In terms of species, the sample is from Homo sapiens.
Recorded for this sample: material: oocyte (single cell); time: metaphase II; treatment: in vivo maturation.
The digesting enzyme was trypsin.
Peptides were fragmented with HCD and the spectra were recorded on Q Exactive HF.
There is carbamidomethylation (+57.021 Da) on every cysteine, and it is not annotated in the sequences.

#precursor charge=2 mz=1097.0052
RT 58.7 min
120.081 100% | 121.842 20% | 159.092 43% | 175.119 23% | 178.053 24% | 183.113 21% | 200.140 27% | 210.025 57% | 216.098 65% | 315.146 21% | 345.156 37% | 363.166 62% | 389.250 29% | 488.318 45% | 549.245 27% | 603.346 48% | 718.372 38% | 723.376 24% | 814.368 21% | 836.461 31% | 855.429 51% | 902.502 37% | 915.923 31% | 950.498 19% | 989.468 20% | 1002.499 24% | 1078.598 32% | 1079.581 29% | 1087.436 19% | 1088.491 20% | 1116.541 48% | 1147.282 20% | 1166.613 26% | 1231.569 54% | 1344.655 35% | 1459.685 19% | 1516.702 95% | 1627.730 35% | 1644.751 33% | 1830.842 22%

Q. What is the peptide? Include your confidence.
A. NTFWQGDIDNFHDDVTLR - confident

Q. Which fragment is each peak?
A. 120.08: imm F, 159.09: imm W, 175.12: y1, 216.10: b2, 315.15: internal-WQ, 345.16: b3-H2O, 363.17: b3, 389.25: y3, 488.32: y4, 549.25: b4, 603.35: y5, 718.37: y6, 814.37: y14-NH3^2+, 855.43: y7, 915.92: y15^2+, 1002.50: y8, 1088.49: precursor-NH3^2+, 1116.54: y9, 1231.57: y10, 1344.66: y11, 1459.69: y12, 1516.70: y13, 1627.73: y14-NH3, 1644.75: y14, 1830.84: y15

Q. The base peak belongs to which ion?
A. m/z 120.081 is identified as imm F, representing the immonium ion of phenylalanine.

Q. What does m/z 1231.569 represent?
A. The ion at m/z 1231.569 is y10, corresponding to the last 10 residues (DNFHDDVTLR), charge 1+.